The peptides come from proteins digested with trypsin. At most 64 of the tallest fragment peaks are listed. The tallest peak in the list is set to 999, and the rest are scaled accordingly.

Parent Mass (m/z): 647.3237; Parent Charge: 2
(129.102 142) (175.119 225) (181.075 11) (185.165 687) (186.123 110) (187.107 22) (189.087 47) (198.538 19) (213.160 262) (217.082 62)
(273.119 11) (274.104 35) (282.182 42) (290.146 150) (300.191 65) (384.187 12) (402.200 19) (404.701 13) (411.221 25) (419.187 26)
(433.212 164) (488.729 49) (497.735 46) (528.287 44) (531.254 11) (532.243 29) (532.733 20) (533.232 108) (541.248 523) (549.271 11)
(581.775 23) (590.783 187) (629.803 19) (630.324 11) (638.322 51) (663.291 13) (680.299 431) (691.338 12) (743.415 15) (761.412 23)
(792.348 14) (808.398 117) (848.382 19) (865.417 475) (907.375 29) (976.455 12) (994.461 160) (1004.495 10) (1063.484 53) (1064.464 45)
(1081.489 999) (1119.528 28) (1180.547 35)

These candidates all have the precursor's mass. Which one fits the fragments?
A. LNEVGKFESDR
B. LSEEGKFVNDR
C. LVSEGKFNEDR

C

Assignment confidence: 99%
What each peak is:
y1 175.119
a2 185.165
internal-GK 186.123
internal-VS 187.107
internal-SE-CO 189.087
b2 213.160
internal-SE 217.082
y2-NH3 273.119
internal-SEG 274.104
b3-H2O 282.182
y2 290.146
b3 300.191
internal-SEGK 402.200
y6²⁺ 404.701
b4-H2O 411.221
y3 419.187
y7²⁺ 433.212
y8-H2O²⁺ 488.729
y8²⁺ 497.735
y9-H2O²⁺ 532.243
y9-NH3²⁺ 532.733
y4 533.232
y9²⁺ 541.248
y10-H2O²⁺ 581.775
y10²⁺ 590.783
parent-H2O²⁺ 638.322
y5 680.299
b7-H2O 743.415
b7 761.412
y6 808.398
y7-NH3 848.382
y7 865.417
y8-H2O 976.455
y8 994.461
b9 1004.495
y9-H2O 1063.484
y9-NH3 1064.464
y9 1081.489
b10 1119.528